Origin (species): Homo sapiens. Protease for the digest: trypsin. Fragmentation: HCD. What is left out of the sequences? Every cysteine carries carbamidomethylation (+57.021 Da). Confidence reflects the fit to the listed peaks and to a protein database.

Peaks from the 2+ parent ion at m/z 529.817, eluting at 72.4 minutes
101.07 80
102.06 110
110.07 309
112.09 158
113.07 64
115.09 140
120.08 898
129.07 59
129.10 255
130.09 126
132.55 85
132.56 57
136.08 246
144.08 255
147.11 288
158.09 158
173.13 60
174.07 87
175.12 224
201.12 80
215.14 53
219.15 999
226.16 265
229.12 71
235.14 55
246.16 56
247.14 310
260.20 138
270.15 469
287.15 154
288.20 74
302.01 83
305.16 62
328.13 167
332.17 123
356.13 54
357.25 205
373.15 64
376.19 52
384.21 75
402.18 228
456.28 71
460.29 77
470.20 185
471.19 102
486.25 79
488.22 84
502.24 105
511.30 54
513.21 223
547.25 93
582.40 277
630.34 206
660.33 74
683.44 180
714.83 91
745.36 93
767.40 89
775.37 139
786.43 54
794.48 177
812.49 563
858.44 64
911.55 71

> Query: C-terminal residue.
Lysine, i.e. K.

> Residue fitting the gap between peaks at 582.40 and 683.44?
Gap: 101.04 | Match: threonine (T) | Residue mass: 101.05

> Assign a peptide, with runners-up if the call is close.
FVETPKPIK (near certain, 99%)

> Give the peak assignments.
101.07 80 unassigned
102.06 110 immonium E
110.07 309 unassigned
112.09 158 unassigned
113.07 64 unassigned
115.09 140 unassigned
120.08 898 immonium F
129.07 59 unassigned
129.10 255 y1-H2O
130.09 126 y1-NH3
132.55 85 unassigned
132.56 57 unassigned
136.08 246 unassigned
144.08 255 unassigned
147.11 288 y1
158.09 158 unassigned
173.13 60 unassigned
174.07 87 unassigned
175.12 224 unassigned
201.12 80 int. VE-CO
215.14 53 unassigned
219.15 999 a2
226.16 265 int. PK
229.12 71 int. VE
235.14 55 unassigned
246.16 56 unassigned
247.14 310 b2
260.20 138 y2
270.15 469 unassigned
287.15 154 unassigned
288.20 74 unassigned
302.01 83 unassigned
305.16 62 unassigned
328.13 167 unassigned
332.17 123 unassigned
356.13 54 unassigned
357.25 205 y3
373.15 64 unassigned
376.19 52 b3
384.21 75 unassigned
402.18 228 unassigned
456.28 71 y8++
460.29 77 unassigned
470.20 185 unassigned
471.19 102 unassigned
486.25 79 unassigned
488.22 84 unassigned
502.24 105 unassigned
511.30 54 unassigned
513.21 223 unassigned
547.25 93 unassigned
582.40 277 y5
630.34 206 unassigned
660.33 74 unassigned
683.44 180 y6
714.83 91 unassigned
745.36 93 unassigned
767.40 89 unassigned
775.37 139 unassigned
786.43 54 unassigned
794.48 177 y7-H2O
812.49 563 y7
858.44 64 unassigned
911.55 71 y8

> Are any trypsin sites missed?
It has none.

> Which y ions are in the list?
y1, y2, y3, y5, y6, y7 and y8.

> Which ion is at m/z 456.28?
m/z 456.28: y8++, the last 8 residues (VETPKPIK), charge 2+.

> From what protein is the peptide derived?
Titin (TTN, Q8WZ42), residues 18321 to 18329.